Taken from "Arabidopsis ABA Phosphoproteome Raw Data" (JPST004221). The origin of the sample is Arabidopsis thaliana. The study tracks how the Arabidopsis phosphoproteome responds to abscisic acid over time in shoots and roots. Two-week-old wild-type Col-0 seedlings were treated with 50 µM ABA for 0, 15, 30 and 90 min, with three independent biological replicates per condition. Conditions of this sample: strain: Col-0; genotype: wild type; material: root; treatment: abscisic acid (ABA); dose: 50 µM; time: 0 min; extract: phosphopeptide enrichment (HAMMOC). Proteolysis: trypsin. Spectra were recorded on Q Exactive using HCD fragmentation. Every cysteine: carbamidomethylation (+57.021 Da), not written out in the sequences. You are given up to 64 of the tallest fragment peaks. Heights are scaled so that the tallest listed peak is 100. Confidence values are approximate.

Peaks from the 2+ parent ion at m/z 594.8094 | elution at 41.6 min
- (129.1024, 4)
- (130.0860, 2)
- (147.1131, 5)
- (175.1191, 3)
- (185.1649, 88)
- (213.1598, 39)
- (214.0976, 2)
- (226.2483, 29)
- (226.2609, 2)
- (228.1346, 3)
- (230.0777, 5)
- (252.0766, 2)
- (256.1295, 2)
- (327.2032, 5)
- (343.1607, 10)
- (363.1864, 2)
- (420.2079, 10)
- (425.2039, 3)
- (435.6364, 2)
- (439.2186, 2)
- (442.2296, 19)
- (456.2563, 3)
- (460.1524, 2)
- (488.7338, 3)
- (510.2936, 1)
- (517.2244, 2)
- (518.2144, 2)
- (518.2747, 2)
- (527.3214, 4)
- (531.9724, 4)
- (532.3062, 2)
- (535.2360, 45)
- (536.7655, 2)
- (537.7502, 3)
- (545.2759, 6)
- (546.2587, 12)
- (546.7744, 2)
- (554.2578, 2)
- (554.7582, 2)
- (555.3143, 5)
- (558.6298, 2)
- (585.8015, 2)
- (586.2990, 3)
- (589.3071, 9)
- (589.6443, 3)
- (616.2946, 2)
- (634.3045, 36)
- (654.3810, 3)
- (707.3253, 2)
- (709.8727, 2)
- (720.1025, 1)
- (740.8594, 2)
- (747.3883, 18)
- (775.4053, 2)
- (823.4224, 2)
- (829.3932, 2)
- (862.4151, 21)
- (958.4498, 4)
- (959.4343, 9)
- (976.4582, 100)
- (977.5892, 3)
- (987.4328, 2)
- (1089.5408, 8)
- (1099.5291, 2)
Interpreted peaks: 147.1131 (y1); 363.1864 (y3); 420.2079 (y4); 535.2360 (y5); 634.3045 (y6); 747.3883 (y7); 862.4151 (y8); 976.4582 (y9); 488.7338 (y9^2); 1089.5408 (y10); 545.2759 (y10^2); 213.1598 (b2); 327.2032 (b3); 442.2296 (b4); 555.3143 (b5); 654.3810 (b6); 129.1024 (y1-18); 130.0860 (y1-17); 517.2244 (y5-18); 518.2144 (y5-17); 616.2946 (y6-18); 958.4498 (y9-18); 959.4343 (y9-17); 536.7655 (y10-17^2); 425.2039 (b4-17); 185.1649 (a2); 527.3214 (a5); 585.8015 (p-18^2); 586.2990 (p-17^2); 228.1346 (IN internal); 230.0777 (ND internal); 343.1607 (IND internal)
Top candidate: VINDLVN(+0.98)GSEK
Confidence: very high, 99%
Modified residues: deamidation on N7; Chemical formula: C50H85N13O20; Share of listed intensity explained: 81%; Neutral mass: 1187.604 Da